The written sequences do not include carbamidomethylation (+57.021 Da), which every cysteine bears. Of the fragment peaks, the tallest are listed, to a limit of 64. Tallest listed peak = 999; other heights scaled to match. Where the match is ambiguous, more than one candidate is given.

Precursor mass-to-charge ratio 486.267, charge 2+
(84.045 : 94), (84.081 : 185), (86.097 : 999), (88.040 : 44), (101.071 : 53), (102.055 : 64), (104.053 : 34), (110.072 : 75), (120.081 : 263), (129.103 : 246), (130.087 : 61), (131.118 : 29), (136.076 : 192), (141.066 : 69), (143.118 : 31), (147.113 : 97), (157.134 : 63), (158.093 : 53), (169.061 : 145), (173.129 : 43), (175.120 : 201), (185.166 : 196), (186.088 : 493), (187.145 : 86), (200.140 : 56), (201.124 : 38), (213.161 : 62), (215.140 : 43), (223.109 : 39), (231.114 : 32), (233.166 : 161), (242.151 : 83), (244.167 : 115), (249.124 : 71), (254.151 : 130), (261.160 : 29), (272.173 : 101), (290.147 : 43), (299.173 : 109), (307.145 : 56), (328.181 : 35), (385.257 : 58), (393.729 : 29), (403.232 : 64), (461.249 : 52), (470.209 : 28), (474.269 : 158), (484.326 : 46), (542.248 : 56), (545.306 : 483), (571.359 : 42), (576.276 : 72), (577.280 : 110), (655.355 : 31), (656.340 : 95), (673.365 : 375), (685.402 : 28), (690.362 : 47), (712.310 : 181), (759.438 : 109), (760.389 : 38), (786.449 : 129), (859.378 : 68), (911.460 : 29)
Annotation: 175.120 y1; 290.147 y2; 403.232 y3; 474.269 y4; 545.306 y5; 673.365 y6; 786.449 y7; 393.729 y7^2; 186.088 b2; 299.173 b3; 655.355 y6-H2O; 656.340 y6-NH3; 328.181 y6-H2O^2; 169.061 b2-NH3; 158.093 a2; 242.151 int. IQ; 84.045 immonium Q-NH3; 86.097 immonium L/I; 88.040 immonium D; 101.071 immonium Q
Possible sequences:
1. ANIQAAIDR [confident]
Mods: none
Formula: C40H70N14O14
Monoisotopic mass: 970.5196 Da
Backbone bonds with an ion: 7 of 8
Precursor neutral mass: 970.519 Da

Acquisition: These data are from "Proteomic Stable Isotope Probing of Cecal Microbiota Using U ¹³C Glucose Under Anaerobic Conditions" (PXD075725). Sample conditions: organism: mouse cecal microbiota; treatment: 100% U-13C glucose labelling; medium: deoxygenated M9 medium with 0.3 g/L sodium thioglycolate; setting: anaerobic incubation. Cleaved with trypsin. Measured on Orbitrap Fusion Lumos (HCD).